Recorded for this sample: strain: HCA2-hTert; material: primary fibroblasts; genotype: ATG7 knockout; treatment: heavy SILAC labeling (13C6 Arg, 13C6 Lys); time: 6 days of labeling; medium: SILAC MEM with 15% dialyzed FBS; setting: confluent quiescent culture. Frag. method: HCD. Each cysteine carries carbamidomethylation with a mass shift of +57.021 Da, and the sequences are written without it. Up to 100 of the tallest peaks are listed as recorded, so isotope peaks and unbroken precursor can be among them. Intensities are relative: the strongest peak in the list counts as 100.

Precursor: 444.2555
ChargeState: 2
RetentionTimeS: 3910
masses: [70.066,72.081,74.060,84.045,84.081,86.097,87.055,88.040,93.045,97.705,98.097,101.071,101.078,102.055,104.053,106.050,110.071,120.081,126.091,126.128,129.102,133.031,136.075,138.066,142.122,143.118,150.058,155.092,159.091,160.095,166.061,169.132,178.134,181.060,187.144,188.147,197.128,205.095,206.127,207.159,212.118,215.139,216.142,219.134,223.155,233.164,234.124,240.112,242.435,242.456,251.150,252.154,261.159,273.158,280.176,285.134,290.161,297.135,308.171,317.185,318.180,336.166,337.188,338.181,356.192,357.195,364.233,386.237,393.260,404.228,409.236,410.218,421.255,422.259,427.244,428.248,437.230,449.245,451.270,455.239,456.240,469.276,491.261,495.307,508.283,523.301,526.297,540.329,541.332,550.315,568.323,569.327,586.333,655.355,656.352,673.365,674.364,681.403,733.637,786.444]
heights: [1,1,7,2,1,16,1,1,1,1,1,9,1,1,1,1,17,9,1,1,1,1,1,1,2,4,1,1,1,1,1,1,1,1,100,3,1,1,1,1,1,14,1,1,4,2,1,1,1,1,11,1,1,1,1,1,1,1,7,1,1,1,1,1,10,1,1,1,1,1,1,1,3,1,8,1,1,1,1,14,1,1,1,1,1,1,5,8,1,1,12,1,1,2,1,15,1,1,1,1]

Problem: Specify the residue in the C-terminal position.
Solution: Serine, written S.

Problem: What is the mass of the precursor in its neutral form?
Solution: 886.496 Da, which is the difference m/z − 1.00728 multiplied by 2.

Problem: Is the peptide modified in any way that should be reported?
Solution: Nope.

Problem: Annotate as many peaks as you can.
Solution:
106.050	y1 +S
219.134	y2 +L
356.192	y3 +H
469.276	y4 +L
526.297	y5 +G
673.365	y6 +F
337.188	y6++
786.444	y7 +L
215.139	b2 +TL
88.040	y1-H2O
338.181	y3-H2O
451.270	y4-H2O
508.283	y5-H2O
655.355	y6-H2O
197.128	b2-H2O
74.060	a1
187.144	a2
205.095	internal FG
223.155	internal LH-CO
233.164	internal LF-CO
251.150	internal LH
261.159	internal LF
308.171	internal GLH
318.180	internal LFG
364.233	internal LHL
421.255	internal GLHL
455.239	internal FGLH
86.097	immonium L/I
110.071	immonium H
120.081	immonium F
188.147	a2 isotope
216.142	b2 isotope
252.154	internal LH isotope
357.195	y3 isotope
422.259	internal GLHL isotope
456.240	internal FGLH isotope
674.364	y6 isotope

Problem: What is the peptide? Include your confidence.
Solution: TLFGLHLS [99%]

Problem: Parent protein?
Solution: Bifunctional purine biosynthesis protein ATIC (ATIC, P31939), residues 380 to 387.

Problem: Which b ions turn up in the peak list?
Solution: b2.

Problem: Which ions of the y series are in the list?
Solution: y1, y2, y3, y4, y5, y6 and y7.